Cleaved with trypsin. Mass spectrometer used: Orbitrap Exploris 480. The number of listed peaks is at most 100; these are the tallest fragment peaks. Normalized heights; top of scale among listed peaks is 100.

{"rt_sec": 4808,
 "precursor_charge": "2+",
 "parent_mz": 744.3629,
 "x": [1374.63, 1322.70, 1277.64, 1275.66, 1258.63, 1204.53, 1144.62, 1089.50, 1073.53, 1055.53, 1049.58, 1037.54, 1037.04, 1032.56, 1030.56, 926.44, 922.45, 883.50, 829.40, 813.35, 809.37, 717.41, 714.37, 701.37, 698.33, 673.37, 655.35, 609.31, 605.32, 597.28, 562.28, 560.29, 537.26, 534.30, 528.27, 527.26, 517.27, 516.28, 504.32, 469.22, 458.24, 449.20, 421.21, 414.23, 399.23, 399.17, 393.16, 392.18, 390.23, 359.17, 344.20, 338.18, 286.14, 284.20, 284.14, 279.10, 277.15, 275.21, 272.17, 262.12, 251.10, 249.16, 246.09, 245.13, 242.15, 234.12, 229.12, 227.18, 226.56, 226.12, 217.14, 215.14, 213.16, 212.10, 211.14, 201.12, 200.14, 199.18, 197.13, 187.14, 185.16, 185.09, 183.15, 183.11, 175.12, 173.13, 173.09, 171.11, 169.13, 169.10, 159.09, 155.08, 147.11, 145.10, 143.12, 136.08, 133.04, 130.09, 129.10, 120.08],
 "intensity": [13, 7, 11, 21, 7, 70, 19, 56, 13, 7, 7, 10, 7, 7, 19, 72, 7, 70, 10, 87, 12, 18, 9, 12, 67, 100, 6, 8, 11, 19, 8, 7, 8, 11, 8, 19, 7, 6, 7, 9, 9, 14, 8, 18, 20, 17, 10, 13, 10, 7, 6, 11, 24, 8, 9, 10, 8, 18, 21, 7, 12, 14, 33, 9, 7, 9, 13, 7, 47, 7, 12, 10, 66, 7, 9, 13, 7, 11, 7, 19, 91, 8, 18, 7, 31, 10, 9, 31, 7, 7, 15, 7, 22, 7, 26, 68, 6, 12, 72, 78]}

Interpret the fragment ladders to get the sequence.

With m/z 744.3629 and charge 2+, the precursor has a neutral mass of 1486.711 Da.

We read the y series from the C-terminus, starting from water plus a proton (19.018):
y1 175.12: +156.10 = R
y2 338.18: +163.06 = Y
y3 469.22: +131.04 = M
y 597.28: +128.06 = a gap, perhaps Q, or A + G
y 698.33: +101.05 = T
y 813.35: +115.02 = D
y 926.44: +113.09 = L/I
y 1089.50: +163.06 = Y
y 1204.53: +115.03 = D
y 1374.63: +170.10 = a gap, perhaps A + V, or G + L/I
Beyond the last y ion, up to the whole peptide (MH+): 113.09 = L/I

Reading the b ions from the N-terminus, with a proton (1.007) as the start:
b2 171.11: +170.10 = a gap, perhaps A + V, or G + L/I
b3 284.20: +113.09 = L/I
b4 399.23: +115.03 = D
b5 562.28: +163.05 = Y

From b 171.11, y 1374.63 and the neutral mass: 57.01 = G

Partial sequence: LGLDYLDT[128.06 Da]MYR. Leu and Ile weigh the same, so both are written L.

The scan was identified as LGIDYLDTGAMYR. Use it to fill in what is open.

128.06 Da is GA, whose residues add up to 128.059.
The peptide's calculated mass is 1486.713 Da.

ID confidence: very strong
Peak assignments: 813.35 y7, 926.44 y8, 1204.53 y10, 136.08 imm. Y, 698.33 y6, 1089.50 y9, 171.11 b2, 175.12 y1, 143.12 a2, 286.14 int GID, 399.23 b4, 597.28 y5, 449.20 int GIDY, 1374.63 y12, 392.18 int IDY, 534.30 a5, 338.18 y2, 469.22 y3, 284.20 b3, 562.28 b5